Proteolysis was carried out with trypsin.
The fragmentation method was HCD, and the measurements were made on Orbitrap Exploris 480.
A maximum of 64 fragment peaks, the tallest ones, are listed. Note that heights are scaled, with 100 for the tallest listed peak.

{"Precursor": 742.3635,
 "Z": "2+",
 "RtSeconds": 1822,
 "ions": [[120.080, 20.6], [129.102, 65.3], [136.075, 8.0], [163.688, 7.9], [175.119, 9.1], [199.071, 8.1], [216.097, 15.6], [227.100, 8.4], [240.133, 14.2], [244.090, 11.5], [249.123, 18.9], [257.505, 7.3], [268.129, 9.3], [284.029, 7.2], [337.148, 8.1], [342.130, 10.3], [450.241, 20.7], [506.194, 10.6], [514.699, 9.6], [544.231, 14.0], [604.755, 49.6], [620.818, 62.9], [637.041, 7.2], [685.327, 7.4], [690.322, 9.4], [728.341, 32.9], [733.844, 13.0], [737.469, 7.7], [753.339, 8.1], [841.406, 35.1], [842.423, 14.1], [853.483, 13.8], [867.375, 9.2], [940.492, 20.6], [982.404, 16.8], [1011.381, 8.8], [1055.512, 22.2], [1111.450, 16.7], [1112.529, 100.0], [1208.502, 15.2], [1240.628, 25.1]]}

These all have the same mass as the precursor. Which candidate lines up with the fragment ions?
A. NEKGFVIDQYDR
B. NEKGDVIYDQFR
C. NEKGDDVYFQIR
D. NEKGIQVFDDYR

B

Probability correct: 99%
Fragment ions:
y1	175.119
y3	450.241
y5	728.341
y6	841.406
y7	940.492
y8	1055.512
y9	1112.529
y10	1240.628
y10++	620.818
b2	244.090
b5	544.231
a2	216.097
prec-NH3++	733.844
F immonium	120.080
Y immonium	136.075